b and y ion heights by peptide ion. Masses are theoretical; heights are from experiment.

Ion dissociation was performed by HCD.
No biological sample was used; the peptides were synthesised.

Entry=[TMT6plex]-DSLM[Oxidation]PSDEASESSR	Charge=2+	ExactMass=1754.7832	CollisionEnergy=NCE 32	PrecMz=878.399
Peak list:
[175.119,22] "y1"
[262.151,6] "y2"
[345.197,60] "b1"
[349.183,38] "y3"
[432.229,37] "b2"
[478.226,5] "y4"
[545.313,66] "b3"
[565.258,8] "y5"
[636.295,35] "y6"
[692.349,56] "b4"
[765.337,92] "y7"
[789.401,2] "b5"
[876.433,4] "b6"
[880.364,10] "y8"
[967.396,7] "y9"
[991.460,25] "b7"
[1064.449,100] "y10"
[1120.503,10] "b8"
[1191.540,6] "b9"
[1211.484,10] "y11"
[1278.572,3] "b10"
[1324.568,4] "y12"
[1407.615,5] "b11"
[1411.601,12] "y13"
[1494.647,1] "b12"
[1581.679,3] "b13"

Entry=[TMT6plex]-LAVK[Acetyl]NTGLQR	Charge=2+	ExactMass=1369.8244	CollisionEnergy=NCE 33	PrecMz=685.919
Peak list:
[175.119,80] "y1"
[303.178,8] "y2"
[343.254,100] "b1"
[414.291,72] "b2"
[416.262,3] "y3"
[449.782,9] "b6++"
[473.283,17] "y4"
[478.292,7] "b7++"
[513.360,49] "b3"
[534.834,2] "b8++"
[574.331,12] "y5"
[683.465,38] "b4"
[688.374,20] "y6"
[797.508,23] "b5"
[858.479,30] "y7"
[898.556,17] "b6"
[955.577,23] "b7"
[957.548,30] "y8"
[1028.585,69] "y9"
[1068.661,18] "b8"
[1196.720,16] "b9"

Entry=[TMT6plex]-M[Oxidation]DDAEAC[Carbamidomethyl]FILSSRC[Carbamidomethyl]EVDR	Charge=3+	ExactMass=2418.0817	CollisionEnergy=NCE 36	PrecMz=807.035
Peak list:
[175.119,100] "y1"
[290.146,3] "y2"
[377.206,3] "b1"
[389.214,14] "y3"
[417.698,3] "y6++"
[461.214,4] "y7++"
[492.233,3] "b2"
[504.730,3] "y8++"
[518.257,3] "y4"
[561.272,4] "y9++"
[607.260,8] "b3"
[617.814,3] "y10++"
[678.288,15] "y5"
[691.348,8] "y11++"
[771.364,8] "y12++"
[806.882,33] "y13++"
[871.408,6] "b13++"
[878.376,12] "b6"
[906.922,54] "y15++"
[964.435,29] "y16++"
[1021.949,20] "y17++"
[1038.407,9] "b7"
[1122.992,7] "b17++"
[1185.475,6] "b8"
[1298.559,3] "b9"